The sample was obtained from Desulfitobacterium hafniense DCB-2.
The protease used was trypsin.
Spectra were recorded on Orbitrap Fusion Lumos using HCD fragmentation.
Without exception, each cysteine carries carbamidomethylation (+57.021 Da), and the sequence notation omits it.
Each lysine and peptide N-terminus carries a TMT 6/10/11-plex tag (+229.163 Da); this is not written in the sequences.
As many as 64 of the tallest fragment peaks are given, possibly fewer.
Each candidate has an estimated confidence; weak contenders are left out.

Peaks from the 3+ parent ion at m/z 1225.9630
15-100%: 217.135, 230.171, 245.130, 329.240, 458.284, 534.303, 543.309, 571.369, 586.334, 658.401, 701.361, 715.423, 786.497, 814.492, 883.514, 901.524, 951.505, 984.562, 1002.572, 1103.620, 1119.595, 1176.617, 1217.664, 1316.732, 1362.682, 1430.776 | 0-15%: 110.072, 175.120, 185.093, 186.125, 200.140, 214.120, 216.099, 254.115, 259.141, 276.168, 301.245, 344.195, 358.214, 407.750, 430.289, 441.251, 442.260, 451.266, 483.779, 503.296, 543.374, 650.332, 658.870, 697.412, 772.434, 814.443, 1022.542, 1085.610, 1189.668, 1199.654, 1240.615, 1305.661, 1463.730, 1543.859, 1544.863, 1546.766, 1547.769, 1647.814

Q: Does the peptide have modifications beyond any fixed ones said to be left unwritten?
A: Yes: oxidation on M18 and oxidation on M28.

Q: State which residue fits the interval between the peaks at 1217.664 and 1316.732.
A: The interval measures 99.068 and matches valine (V), residue mass 99.068.

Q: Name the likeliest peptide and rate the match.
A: VELSGVSTTNVNLPFITM[Oxidation]TGEGPAHLDM[Oxidation]NITR, firm

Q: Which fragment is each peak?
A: 814.492 = b6, 715.423 = b5, 586.334 = y5-CH4SO, 901.524 = b7, 1217.664 = b10, 458.284 = b2, 245.130 = internal PF, 658.401 = b4, 571.369 = b3, 217.135 = internal PF-CO, 1176.617 = y11-CH4SO, 786.497 = a6, 1430.776 = b12, 984.562 = b8-H2O, 230.171 = cleaved tag, 883.514 = b7-H2O, 701.361 = y6-CH4SO, 329.240 = b1, 1002.572 = b8, 1362.682 = y13-CH4SO, 1119.595 = y10-CH4SO, 1316.732 = b11, 951.505 = y8-CH4SO, 1103.620 = b9, 1085.610 = b9-H2O, 814.443 = y7-CH4SO, 358.214 = internal LPF, 1463.730 = y14-CH4SO, 650.332 = y5, 175.120 = y1, 216.099 = internal TN, 301.245 = a1, 214.120 = internal NV, 503.296 = y4, 186.125 = y3-H2O^2, 697.412 = b5-H2O, 110.072 = immonium H, 276.168 = y2, 1199.654 = b10-H2O, 430.289 = a2, 1544.863 = b13 13C, 1305.661 = y12-CH4SO, 1189.668 = a10, 1543.859 = b13, 543.374 = a3, 259.141 = y2-NH3, 441.251 = internal NVNL, 1240.615 = y11, 1022.542 = y9-CH4SO

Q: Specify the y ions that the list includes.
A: y1, y2, y4, y5 and y11.